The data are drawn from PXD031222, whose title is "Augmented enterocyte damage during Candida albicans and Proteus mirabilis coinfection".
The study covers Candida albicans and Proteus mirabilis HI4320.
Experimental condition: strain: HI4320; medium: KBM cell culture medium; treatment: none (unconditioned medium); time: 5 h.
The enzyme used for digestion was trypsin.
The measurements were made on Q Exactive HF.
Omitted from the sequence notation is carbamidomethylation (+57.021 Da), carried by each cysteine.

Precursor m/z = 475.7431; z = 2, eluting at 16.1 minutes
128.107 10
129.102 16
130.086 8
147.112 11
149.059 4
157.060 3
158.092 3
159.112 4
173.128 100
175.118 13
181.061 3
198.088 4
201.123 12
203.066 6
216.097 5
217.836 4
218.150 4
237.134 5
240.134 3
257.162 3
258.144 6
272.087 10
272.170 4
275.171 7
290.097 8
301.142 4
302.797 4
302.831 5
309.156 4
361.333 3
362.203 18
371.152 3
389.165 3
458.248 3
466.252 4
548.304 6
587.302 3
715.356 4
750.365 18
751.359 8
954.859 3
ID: TVSDSVSQK [very high]
Modifications: none; Formula: C38H67N11O17; Mass error: +0.0 ppm; Share of listed intensity explained: 69%; Bond coverage: 5 of 8; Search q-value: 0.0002; Protein: Translation initiation factor IF-2 (infB, B4F2B9); Species: Proteus mirabilis; Observed mass: 949.472 Da
Fragment matches:
128.107 10 n/a
129.102 16 y_1-H2O
130.086 8 y_1-NH3
147.112 11 y_1
149.059 4 n/a
157.060 3 n/a
158.092 3 n/a
159.112 4 n/a
173.128 100 a_2
175.118 13 n/a
181.061 3 n/a
198.088 4 internal-SQ-H2O
201.123 12 b_2
203.066 6 internal-SD
216.097 5 internal-SQ
217.836 4 n/a
218.150 4 n/a
237.134 5 n/a
240.134 3 n/a
257.162 3 y_2-H2O
258.144 6 y_2-NH3
272.087 10 internal-SDS-H2O
272.170 4 n/a
275.171 7 y_2
290.097 8 internal-SDS
301.142 4 n/a
302.797 4 n/a
302.831 5 n/a
309.156 4 n/a
361.333 3 n/a
362.203 18 y_3
371.152 3 n/a
389.165 3 internal-VSDS
458.248 3 n/a
466.252 4 n/a
548.304 6 y_5
587.302 3 n/a
715.356 4 n/a
750.365 18 y_7
751.359 8 n/a
954.859 3 n/a